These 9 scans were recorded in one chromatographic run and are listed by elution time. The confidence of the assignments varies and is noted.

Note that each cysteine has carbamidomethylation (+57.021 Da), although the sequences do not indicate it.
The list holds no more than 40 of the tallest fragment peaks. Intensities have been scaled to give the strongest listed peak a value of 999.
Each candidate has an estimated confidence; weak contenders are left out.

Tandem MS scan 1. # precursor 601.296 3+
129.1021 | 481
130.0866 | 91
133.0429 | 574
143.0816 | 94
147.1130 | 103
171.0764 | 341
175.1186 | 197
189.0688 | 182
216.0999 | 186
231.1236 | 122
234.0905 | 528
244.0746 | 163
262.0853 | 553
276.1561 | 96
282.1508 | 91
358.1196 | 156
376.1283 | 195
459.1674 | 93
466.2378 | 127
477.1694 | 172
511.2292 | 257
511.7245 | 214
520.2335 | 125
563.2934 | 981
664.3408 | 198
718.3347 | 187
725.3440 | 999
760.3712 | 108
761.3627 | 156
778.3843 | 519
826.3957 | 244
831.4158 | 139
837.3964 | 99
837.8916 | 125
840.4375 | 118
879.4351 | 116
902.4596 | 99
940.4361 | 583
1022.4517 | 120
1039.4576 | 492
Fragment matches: 147.1130 = y1+ | 276.1561 = y2+ | 718.3347 = y6+ | 831.4158 = y7+ | 902.4596 = y8+ | 837.3964 = y14++ | 129.1021 = y1-H2O+ | 130.0866 = y1-NH3+ | 837.8916 = y14++ M+1
Peptide: KHEDFDKAINAQEEK
Posterior probability: 90%
Lower-ranked matches: none in contention
Modified residues: none

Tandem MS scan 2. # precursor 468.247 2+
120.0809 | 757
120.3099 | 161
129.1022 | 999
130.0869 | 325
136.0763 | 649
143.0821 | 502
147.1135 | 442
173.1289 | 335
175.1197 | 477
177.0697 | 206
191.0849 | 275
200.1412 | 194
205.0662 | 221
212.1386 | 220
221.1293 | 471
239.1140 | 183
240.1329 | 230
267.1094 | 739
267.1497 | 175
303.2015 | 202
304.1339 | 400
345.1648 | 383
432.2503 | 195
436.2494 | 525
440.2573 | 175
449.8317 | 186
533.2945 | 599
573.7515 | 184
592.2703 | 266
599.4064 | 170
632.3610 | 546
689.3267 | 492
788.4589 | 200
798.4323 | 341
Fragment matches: 147.1135 = y1+ | 303.2015 = y3+ | 432.2503 = y4+ | 533.2945 = y5+ | 267.1497 = y5++ | 632.3610 = y6+ | 788.4589 = y8+ | 205.0662 = b2+ | 304.1339 = b3+ | 129.1022 = y1-H2O+ | 130.0869 = y1-NH3+ | 240.1329 = b3-CH4SO+ | 177.0697 = a2+ | 436.2494 = p-CH4SO++
Peptide: M(+15.99)GVVTEGVK
Posterior probability: 99%
Lower-ranked matches: none in contention
Modified residues: oxidation on M1

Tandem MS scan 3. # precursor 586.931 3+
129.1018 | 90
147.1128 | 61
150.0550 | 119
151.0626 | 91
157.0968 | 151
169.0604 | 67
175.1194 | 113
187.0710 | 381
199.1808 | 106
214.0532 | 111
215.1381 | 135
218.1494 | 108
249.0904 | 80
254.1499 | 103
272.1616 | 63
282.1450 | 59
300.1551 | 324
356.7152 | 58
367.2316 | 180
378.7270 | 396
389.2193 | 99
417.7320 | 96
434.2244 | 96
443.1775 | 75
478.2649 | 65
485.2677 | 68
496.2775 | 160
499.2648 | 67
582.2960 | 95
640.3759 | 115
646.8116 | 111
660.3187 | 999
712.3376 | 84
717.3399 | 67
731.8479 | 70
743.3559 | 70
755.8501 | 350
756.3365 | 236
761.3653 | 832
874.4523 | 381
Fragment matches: 175.1194 = y1+ | 378.7270 = y6++ | 582.2960 = y9++ | 646.8116 = y10++ | 712.3376 = y11++ | 755.8501 = y12++ | 249.0904 = b2+
Peptide: TM(+15.99)SMEEYDTPNLRR
Posterior probability: 90%
Lower-ranked matches: none in contention
Modified residues: oxidation on M2
Further peaks fit a co-eluting peptide: EGLITPETDAK (2+), giving 147.1128 = y1+ | 187.0710 = b2+ | 218.1494 = y2+ | 300.1551 = b3+ | 434.2244 = y4+ | 660.3187 = y6+ | 761.3653 = y7+ | 874.4523 = y8+

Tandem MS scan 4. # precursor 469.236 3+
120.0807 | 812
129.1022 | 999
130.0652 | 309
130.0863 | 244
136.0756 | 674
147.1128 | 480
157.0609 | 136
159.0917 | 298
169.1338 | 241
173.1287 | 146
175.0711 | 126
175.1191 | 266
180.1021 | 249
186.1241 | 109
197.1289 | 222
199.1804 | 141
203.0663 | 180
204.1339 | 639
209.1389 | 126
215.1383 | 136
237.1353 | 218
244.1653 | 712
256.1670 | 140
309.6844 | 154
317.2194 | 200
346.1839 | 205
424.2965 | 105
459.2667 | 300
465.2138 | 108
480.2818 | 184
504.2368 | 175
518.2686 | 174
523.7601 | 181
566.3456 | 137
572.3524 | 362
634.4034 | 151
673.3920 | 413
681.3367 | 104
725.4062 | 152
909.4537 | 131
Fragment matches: 147.1128 = y1+ | 204.1339 = y2+ | 317.2194 = y3+ | 480.2818 = y4+ | 909.4537 = y7+ | 523.7601 = y8++ | 129.1022 = y1-H2O+ | 130.0863 = y1-NH3+ | 186.1241 = y2-H2O+ | 197.1289 = b2-CH4SO+ | 136.0756 = imm(Y) | 159.0917 = imm(W)
Peptide: LM(+15.99)VHNWEYLGK
Posterior probability: 99%
Lower-ranked matches: none in contention
Modified residues: oxidation on M2

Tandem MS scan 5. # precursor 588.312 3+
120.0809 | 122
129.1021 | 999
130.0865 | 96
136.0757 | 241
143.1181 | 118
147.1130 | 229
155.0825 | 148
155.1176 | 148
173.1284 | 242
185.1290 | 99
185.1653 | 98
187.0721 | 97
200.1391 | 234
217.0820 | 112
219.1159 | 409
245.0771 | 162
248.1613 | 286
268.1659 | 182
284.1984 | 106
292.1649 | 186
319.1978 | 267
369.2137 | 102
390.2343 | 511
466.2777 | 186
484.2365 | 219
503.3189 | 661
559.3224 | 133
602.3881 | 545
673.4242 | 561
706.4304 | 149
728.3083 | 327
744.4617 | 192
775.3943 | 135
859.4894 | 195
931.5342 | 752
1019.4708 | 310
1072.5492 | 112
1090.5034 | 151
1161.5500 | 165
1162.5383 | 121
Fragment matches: 147.1130 = y1+ | 744.4617 = y8+ | 859.4894 = y9+ | 292.1649 = b2+ | 559.3224 = b5+ | 775.3943 = b7+ | 1019.4708 = b9+ | 129.1021 = y1-H2O+ | 130.0865 = y1-NH3+ | 136.0757 = imm(Y)
Peptide: KYPGLTDEDIAALAASK
Posterior probability: 75%
Lower-ranked matches: KYPGLTDEDAIALAASK (confidence 10%)
These differ by one swap of neighbours.

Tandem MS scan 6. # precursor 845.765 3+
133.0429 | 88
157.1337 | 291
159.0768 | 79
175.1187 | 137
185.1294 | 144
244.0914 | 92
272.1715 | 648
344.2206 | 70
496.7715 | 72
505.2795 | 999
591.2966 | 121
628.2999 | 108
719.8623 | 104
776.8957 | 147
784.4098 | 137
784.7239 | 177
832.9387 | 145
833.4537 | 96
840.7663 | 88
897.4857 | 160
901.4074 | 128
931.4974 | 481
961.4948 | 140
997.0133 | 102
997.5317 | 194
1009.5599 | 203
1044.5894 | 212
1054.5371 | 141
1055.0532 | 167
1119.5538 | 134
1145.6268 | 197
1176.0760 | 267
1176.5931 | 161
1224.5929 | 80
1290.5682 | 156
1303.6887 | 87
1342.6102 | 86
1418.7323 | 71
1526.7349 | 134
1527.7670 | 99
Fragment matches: 175.1187 = y1+ | 1009.5599 = y8+ | 505.2795 = y8++ | 591.2966 = y10++ | 719.8623 = y12++ | 832.9387 = y14++ | 961.4948 = y16++ | 997.0133 = y17++ | 1054.5371 = y18++ | 1176.0760 = y20++ | 185.1294 = b2+ | 1526.7349 = b14+ | 496.7715 = y8-NH3++ | 157.1337 = a2+ | 244.0914 = NE internal
Peptide: ALNEDAEKLIQEGDPNEPQLRR
Posterior probability: 90%
Lower-ranked matches: none in contention
Modified residues: none

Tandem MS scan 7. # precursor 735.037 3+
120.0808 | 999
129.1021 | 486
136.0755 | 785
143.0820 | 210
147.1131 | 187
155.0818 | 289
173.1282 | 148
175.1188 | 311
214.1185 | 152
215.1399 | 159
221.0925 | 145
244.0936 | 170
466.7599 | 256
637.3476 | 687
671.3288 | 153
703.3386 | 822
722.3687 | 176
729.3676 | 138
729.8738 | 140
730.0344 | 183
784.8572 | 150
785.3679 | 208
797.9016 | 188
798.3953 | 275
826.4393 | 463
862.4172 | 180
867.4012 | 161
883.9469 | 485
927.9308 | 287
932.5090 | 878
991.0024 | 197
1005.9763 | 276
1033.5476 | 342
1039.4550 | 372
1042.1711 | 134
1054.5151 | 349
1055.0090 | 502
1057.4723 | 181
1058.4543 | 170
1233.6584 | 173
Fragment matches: 147.1131 = y1+ | 722.3687 = y6+ | 932.5090 = y8+ | 466.7599 = y8++ | 1033.5476 = y9+ | 1233.6584 = y11+ | 1057.4723 = b10+ | 129.1021 = y1-H2O+ | 1039.4550 = b10-H2O+ | 729.3676 = p-NH3+++ | 244.0936 = GGE internal | 120.0808 = imm(F) | 136.0755 = imm(Y)
Peptide: NKYYGGESASITPLEDLFAK
Posterior probability: 90%
Lower-ranked matches: none in contention
Modified residues: none

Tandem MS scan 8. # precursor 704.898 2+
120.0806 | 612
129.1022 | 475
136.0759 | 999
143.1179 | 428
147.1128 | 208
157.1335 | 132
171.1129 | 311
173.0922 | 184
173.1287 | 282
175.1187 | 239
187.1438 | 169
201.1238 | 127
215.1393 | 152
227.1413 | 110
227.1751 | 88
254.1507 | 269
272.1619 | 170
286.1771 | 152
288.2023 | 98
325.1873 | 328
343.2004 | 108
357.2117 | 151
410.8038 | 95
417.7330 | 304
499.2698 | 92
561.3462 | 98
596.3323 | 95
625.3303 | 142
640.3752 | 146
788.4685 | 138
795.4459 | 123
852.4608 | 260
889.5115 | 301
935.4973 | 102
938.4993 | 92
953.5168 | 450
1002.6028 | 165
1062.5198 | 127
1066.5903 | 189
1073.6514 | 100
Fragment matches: 147.1128 = y1+ | 625.3303 = y5+ | 795.4459 = y7+ | 852.4608 = y8+ | 953.5168 = y9+ | 1066.5903 = y10+ | 171.1129 = b2+ | 272.1619 = b3+ | 343.2004 = b4+ | 129.1022 = y1-H2O+ | 788.4685 = y8-CH4SO+ | 889.5115 = y9-CH4SO+ | 935.4973 = y9-H2O+ | 1002.6028 = y10-CH4SO+ | 254.1507 = b3-H2O+ | 325.1873 = b4-H2O+ | 596.3323 = b7-H2O+ | 143.1179 = a2+ | 173.0922 = TA internal | 173.1287 = VT-CO internal | 187.1438 = LT-CO internal | 201.1238 = VT internal | 215.1393 = LT internal | 286.1771 = TAL internal | 120.0806 = imm(F)
Peptide: AVTALTGGIAM(+15.99)LFK
Posterior probability: 99%
Lower-ranked matches: none in contention
Modified residues: oxidation on M11

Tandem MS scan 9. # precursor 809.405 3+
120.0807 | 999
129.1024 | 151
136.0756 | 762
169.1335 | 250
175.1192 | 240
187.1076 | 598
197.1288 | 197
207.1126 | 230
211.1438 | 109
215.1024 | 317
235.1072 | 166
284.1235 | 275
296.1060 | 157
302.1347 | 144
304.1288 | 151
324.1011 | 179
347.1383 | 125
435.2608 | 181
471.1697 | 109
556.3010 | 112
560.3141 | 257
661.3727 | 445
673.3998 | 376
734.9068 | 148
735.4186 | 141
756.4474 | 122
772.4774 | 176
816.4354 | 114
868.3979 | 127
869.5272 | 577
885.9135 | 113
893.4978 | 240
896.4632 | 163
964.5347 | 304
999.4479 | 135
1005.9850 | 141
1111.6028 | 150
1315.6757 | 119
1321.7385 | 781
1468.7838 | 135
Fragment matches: 175.1192 = y1+ | 893.4978 = y8+ | 964.5347 = y9+ | 1111.6028 = y10+ | 556.3010 = y10++ | 1321.7385 = y12+ | 661.3727 = y12++ | 734.9068 = y13++ | 816.4354 = y14++ | 896.4632 = y15++ | 215.1024 = b2+ | 302.1347 = b3+ | 284.1235 = b3-H2O+ | 187.1076 = a2+ | 207.1126 = SF-CO internal | 211.1438 = PL internal | 235.1072 = SF internal | 296.1060 = CY-CO internal | 324.1011 = CY internal | 347.1383 = SVC internal | 471.1697 = CYF internal | 120.0807 = imm(F) | 136.0756 = imm(Y)
Peptide: DVSFSVCYFPLFAHLNSLGPR
Posterior probability: 99%
Lower-ranked matches: none in contention
Modified residues: only the fixed ones

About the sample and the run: Digestion of the proteins employed trypsin. Measurements were performed with Q Exactive HF as the instrument.